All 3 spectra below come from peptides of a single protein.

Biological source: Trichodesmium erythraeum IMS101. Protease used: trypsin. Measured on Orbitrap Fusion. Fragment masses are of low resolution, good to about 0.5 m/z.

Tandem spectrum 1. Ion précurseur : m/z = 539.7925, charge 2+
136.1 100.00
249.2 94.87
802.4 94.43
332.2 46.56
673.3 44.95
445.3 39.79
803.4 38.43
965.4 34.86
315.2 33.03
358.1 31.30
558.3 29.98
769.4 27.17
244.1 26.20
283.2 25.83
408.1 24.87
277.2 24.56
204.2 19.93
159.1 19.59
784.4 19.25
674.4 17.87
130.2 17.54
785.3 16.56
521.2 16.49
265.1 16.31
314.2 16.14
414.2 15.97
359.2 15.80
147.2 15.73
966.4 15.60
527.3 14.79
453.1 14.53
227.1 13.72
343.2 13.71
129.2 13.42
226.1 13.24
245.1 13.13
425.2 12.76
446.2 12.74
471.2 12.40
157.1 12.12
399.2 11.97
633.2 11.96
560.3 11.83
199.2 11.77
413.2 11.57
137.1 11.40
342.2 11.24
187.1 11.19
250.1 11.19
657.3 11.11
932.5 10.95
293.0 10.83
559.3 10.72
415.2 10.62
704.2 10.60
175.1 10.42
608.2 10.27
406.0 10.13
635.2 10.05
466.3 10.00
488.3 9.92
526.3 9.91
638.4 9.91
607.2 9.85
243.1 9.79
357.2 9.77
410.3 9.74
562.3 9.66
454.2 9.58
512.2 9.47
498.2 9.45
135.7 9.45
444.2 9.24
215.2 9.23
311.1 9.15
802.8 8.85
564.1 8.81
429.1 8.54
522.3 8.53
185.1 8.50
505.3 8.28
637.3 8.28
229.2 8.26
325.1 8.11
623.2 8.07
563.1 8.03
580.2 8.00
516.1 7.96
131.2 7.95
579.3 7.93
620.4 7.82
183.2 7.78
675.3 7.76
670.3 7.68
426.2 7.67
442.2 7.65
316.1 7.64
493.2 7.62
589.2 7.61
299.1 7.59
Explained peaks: y1 +K (147.2); y2 +G (204.2); y3 +Q (332.2); y4 +L (445.3); y5 +I (558.3); y6 +D (673.3); y7 +E (802.4); y8 +Y (965.4); b2 +LY (277.2); b4 +ED (521.2); b8 (932.5); y2-NH3 (187.1); y3-NH3 (315.2); y7-H2O (784.4); a2 (249.2); a4 (493.2); immonium Y (136.1); y4 M+1 (446.2); y5 M+1 (559.3); y6 M+1 (674.4); y8 M+1 (966.4)
Interpretation: LYEDILQGK [firm, 99%]

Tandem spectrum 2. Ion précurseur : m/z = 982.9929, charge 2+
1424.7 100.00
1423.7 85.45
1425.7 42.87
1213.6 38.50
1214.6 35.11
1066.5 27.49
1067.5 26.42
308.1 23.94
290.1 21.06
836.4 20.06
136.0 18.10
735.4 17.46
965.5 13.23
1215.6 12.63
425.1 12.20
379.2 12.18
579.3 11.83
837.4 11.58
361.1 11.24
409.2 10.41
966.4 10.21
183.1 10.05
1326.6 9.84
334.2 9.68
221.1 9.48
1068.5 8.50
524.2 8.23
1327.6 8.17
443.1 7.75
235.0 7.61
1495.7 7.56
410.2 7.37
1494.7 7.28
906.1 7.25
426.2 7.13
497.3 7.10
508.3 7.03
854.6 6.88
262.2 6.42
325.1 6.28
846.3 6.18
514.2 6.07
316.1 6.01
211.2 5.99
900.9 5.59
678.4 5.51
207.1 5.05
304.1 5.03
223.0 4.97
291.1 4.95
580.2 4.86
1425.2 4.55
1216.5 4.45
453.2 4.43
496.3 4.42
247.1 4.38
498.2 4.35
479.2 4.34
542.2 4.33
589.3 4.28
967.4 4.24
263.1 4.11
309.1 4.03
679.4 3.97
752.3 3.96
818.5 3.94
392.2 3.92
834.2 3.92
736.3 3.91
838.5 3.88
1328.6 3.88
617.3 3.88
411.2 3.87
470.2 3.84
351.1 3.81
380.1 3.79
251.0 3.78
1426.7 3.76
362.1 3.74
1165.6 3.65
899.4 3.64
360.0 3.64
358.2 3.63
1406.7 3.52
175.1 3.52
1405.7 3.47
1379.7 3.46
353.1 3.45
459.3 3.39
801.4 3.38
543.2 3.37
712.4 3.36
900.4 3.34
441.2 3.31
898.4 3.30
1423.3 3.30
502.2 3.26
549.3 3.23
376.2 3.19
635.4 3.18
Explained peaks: y1 +R (175.1); y2 +S (262.2); y3 +F (409.2); y4 +V (508.3); y5 +A (579.3); y6 +V (678.4); y7 +G (735.4); y8 +T (836.4); y9 +E (965.5); y10 +T (1066.5); y11 +F (1213.6); y12 +I (1326.6); y13 +P (1423.7); y13^2 (712.4); y14 +A (1494.7); b2 +YG (221.1); b3 +S (308.1); b5 +YA (542.2); b7 +PI (752.3); b8 +F (899.4); y3-NH3 (392.2); y8-H2O (818.5); y13-H2O (1405.7); y13-NH3 (1406.7); b3-H2O (290.1); b4-H2O (453.2); b5-H2O (524.2); a4 (443.1); a5 (514.2); y5 M+1 (580.2); y7 M+1 (736.3); y8 M+1 (837.4); y9 M+1 (966.4); y11 M+1 (1214.6); y12 M+1 (1327.6); y14 M+1 (1495.7)
Interpretation: YGSYAPIFTETGVAVFSR [firm, 99%]

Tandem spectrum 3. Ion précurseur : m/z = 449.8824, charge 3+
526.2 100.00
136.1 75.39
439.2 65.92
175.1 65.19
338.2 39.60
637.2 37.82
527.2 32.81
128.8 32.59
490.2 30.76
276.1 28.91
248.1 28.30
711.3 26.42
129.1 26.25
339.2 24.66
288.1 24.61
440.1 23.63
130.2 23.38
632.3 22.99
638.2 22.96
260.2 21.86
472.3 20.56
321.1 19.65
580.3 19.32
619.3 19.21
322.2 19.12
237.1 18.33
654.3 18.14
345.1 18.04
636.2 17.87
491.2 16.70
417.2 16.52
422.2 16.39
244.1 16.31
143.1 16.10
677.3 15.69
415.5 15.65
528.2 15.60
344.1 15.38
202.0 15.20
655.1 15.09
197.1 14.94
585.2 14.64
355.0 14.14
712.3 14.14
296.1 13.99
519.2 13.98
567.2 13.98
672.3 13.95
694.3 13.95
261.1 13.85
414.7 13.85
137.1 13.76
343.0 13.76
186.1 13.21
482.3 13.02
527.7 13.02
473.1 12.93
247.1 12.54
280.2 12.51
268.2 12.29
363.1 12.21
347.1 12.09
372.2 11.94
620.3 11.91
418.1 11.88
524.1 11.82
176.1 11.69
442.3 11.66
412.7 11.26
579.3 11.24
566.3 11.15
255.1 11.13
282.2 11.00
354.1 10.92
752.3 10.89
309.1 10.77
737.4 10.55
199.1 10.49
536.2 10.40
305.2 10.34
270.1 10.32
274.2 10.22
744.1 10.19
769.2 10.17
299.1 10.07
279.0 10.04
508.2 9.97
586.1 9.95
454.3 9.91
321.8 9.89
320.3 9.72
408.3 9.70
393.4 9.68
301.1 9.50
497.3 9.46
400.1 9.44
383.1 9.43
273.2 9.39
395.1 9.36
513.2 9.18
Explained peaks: y1 +R (175.1); y2 +Y (338.2); y3 +T (439.2); y4 +S (526.2); y5 +Q (654.3); y6 +D (769.2); b4 (579.3); b5 +D (694.3); immonium Y (136.1); y3 M+1 (440.1); y4 M+1 (527.2)
Interpretation: KTWYDQSTYR [firm, 99%]

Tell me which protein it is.
Glycoside hydrolase, family 57 (Tery_0045, Q11AB3).

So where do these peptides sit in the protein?
YGSYAPIFTETGVAVFSR (224-241), KTWYDQSTYR (374-383), LYEDILQGK (494-502).

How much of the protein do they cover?
37 of the 527 residues, or 7%.